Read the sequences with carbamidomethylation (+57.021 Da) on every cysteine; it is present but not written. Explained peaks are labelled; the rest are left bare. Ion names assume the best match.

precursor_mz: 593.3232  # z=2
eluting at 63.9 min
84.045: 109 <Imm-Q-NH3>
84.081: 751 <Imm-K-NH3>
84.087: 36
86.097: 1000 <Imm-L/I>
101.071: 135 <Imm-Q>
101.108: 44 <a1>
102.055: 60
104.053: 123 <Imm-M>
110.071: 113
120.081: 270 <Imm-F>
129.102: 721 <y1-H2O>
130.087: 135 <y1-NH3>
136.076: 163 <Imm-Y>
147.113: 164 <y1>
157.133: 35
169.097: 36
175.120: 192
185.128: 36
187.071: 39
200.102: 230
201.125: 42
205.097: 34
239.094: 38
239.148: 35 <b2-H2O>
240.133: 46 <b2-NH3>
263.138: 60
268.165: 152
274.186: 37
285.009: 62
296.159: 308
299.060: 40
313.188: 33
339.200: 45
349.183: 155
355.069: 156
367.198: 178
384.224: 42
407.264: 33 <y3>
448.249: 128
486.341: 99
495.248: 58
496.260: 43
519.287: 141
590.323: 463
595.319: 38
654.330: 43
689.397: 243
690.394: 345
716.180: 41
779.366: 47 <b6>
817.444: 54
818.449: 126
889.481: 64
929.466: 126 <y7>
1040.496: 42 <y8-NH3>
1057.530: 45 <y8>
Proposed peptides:
- KQYLDMFLK: near certain, 98%
Calculated mass: 1184.6264 Da
Error: +4.6 ppm
Cleavages seen: 4 of 8
From protein: Thiamine pyrophosphate-dependent dehydrogenase E1 component subunit alpha (IGS65_008290, A0AAX1K1M4)
Protein positions: 16-24
Protein's organism: Streptococcus mutans
Observed mass: 1184.632 Da
Residues whose order the peaks leave open: Y3-M6, F7-L8

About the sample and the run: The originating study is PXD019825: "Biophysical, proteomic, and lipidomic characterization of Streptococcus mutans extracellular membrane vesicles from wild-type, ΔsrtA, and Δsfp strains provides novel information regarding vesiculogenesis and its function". Source organism: Streptococcus mutans serotype C. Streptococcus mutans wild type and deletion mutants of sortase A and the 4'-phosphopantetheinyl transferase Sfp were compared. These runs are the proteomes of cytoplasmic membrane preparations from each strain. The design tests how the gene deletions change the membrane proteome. Sample details: material: cytoplasmic membrane; medium: Terleckyj defined medium; genotype: srtA deletion. enzyme=trypsin. Data were collected on Q Exactive HF.